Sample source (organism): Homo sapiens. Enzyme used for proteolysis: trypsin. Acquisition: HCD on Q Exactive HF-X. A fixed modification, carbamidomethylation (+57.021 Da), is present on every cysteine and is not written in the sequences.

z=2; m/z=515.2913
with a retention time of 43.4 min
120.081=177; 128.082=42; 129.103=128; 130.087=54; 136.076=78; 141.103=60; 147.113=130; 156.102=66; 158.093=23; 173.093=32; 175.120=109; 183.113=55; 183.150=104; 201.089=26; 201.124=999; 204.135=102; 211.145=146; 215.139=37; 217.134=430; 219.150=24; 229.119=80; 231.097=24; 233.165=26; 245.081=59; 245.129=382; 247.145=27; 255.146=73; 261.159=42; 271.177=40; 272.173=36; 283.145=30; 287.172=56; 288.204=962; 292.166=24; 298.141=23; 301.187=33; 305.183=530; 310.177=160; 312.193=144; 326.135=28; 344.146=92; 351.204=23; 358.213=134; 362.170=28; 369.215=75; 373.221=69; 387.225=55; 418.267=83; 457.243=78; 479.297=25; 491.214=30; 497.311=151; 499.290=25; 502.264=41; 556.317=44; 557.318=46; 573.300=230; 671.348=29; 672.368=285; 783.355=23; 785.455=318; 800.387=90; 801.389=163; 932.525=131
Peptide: PFLVAETPR, 99%
Modifications: none; Molecular formula: C48H76N12O13; Theoretical neutral mass: 1028.5655 Da; Mass error: +2.5 ppm; Cleavages seen: 8 of 8; Protein match: 5'-AMP-activated protein kinase catalytic subunit alpha-1 (PRKAA1, Q13131); Protein's organism: Homo sapiens; Observed mass: 1028.568 Da; Specificity: one end was not made by the enzyme
Assignments: 120.081: F immonium, 158.093: y1-NH3, 175.120: y1, 217.134: a2, 245.129: b2, 255.146: y2-NH3, 272.173: y2, 358.213: b3, 373.221: y3, 502.264: y4, 573.300: y5, 672.368: y6, 785.455: y7, 932.525: y8